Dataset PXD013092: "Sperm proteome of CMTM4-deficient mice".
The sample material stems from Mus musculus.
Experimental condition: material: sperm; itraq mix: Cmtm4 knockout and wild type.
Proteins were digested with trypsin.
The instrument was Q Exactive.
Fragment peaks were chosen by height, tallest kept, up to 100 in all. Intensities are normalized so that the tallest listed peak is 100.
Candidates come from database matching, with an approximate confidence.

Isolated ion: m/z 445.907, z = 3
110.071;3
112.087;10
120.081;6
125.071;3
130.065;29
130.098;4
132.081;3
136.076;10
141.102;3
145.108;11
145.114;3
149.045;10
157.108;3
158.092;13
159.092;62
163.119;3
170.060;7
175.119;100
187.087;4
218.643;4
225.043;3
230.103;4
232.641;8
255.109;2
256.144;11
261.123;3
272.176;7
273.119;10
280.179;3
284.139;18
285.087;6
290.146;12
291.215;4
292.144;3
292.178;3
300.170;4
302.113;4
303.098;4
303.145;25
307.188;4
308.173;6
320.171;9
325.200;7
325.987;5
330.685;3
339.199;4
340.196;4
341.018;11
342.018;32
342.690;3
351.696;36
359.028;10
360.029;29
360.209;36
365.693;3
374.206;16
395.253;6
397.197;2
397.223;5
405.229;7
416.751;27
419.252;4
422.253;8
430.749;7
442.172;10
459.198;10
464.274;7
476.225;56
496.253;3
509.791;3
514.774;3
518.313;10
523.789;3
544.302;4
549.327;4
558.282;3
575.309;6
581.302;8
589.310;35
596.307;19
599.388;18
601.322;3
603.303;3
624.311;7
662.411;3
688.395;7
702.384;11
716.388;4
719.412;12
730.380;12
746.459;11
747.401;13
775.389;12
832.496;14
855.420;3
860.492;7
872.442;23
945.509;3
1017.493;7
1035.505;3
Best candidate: (+144.10)-YRPWIWDR, near certain, 99%
Cleavages seen: 7 of 7; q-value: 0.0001; Species: Mus musculus; Specificity: one end was not made by the enzyme; Stretches of unproven order: none
Fragment ions:
175.119: y1
290.146: y2
476.225: y3
589.310: y4
775.389: y5
872.442: y6
514.774: y7^2
308.173: b1
464.274: b2
232.641: b2^2
747.401: b4
374.206: b4^2
860.492: b5
430.749: b5^2
523.789: b6^2
581.302: b7^2
157.108: y1-18
158.092: y1-17
273.119: y2-17
459.198: y3-17
230.103: y3-17^2
855.420: y6-17
544.302: b3-17
730.380: b4-17
365.693: b4-17^2
280.179: a1
719.412: a4
832.496: a5
256.144: int(PW-28)
272.176: int(WI-28)
284.139: int(PW)
300.170: int(WI)
302.113: int(WD)
397.223: int(PWI)
112.087: imm(R-17)
136.076: imm(Y)
159.092: imm(W)
145.108: intact tag